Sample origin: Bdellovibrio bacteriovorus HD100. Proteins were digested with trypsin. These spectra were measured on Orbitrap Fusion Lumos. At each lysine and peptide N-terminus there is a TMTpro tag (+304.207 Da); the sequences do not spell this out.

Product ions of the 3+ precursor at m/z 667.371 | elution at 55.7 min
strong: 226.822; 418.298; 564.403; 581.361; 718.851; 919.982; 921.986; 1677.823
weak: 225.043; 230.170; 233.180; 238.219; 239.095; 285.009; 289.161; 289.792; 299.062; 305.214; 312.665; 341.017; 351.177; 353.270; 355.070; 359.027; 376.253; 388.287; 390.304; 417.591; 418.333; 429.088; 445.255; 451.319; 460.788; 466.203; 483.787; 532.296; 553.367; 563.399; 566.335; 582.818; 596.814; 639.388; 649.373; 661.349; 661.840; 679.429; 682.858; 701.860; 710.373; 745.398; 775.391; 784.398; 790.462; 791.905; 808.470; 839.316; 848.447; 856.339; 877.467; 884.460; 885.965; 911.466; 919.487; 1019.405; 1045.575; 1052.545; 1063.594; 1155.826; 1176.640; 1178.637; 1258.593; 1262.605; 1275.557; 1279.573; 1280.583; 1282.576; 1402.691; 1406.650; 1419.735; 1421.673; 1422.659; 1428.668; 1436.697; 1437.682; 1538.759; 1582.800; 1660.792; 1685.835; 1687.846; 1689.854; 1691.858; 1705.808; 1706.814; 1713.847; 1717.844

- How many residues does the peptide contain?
  Residue count: 12.

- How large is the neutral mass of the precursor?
  Result 1999.091 Da; calc: (m/z − 1.00728) × 3.

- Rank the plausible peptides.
  LYPGGRDEEDLK (prob. 85%); else IYPGGRDEEDLK (prob. 15%)
Leucine and isoleucine cannot be told apart here.

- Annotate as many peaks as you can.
  305.214	whole tag
390.304	a1
418.298	b1
451.319	y1
532.296	b7²⁺
553.367	a2
564.403	y2
581.361	b2
596.814	b8²⁺
661.840	y9²⁺
679.429	y3
701.860	y10-NH3²⁺
710.373	y10²⁺
718.851	b10²⁺
775.391	b11²⁺
790.462	y4-H2O
791.905	y11²⁺
808.470	y4
1045.575	b7-H2O
1052.545	y6
1063.594	b7
1419.735	y10
1436.697	b10
1582.800	y11

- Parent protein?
  Uncharacterized protein (Bd0944, Q6MPB4), residues 49 to 60.

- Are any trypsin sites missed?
  Missed cleavages: 1; C-terminal to R6.